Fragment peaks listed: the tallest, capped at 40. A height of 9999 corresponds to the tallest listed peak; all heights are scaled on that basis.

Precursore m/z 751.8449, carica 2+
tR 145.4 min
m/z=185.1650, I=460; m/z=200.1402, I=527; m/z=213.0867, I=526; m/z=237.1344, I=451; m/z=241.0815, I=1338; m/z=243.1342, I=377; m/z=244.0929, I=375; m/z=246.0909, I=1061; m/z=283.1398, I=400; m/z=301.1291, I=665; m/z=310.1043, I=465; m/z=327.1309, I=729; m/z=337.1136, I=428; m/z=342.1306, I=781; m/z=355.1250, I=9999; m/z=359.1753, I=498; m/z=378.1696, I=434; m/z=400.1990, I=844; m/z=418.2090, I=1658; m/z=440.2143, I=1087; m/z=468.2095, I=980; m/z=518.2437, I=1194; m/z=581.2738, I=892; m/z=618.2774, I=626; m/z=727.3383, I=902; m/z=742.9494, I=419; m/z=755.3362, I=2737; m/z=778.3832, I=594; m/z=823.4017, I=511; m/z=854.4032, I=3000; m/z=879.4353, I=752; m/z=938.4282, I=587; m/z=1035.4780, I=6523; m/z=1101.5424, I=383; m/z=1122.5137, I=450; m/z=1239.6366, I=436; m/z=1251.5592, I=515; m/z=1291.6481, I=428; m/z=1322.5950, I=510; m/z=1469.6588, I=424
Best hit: (-17.03)-QENLPDEIYHVY
Assignment confidence: 0.99
Share of listed intensity explained: 72% | Backbone bonds with an ion: 7 of 11 | Organism: Homo sapiens | Neutral mass: 1501.675 Da | Stretches of unproven order: Q1-E2, E7-I8, H10-Y12
Peak identities:
a2: 213.0867
internal HV: 237.1344
b2: 241.0815
internal EI: 243.1342
internal EN: 244.0929
internal YH: 301.1291
a3: 327.1309
b3-18: 337.1136
internal PDE: 342.1306
b3: 355.1250
y3-18: 400.1990
y3: 418.2090
a4: 440.2143
b4: 468.2095
y8(2+): 518.2437
y4: 581.2738
internal PDEIY: 618.2774
internal PDEIYH: 755.3362
y6: 823.4017
y7: 938.4282
y8: 1035.4780

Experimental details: The sample comes from Homo sapiens. A methods benchmark asking whether a fast online 2D SCX-RP UHPLC-MS/MS workflow can match or beat long-gradient 1D RP UHPLC-MS/MS for proteome coverage, given total analysis time and sample amount. A human cell lysate digest was analysed by 1D runs with gradients from 45 to 600 min in triplicate, and by 2D runs with short or long gradients over SCX salt-step fractions. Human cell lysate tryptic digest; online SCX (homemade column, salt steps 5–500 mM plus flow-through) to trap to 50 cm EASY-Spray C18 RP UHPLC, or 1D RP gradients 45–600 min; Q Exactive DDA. For these spectra the fragmentation method was HCD.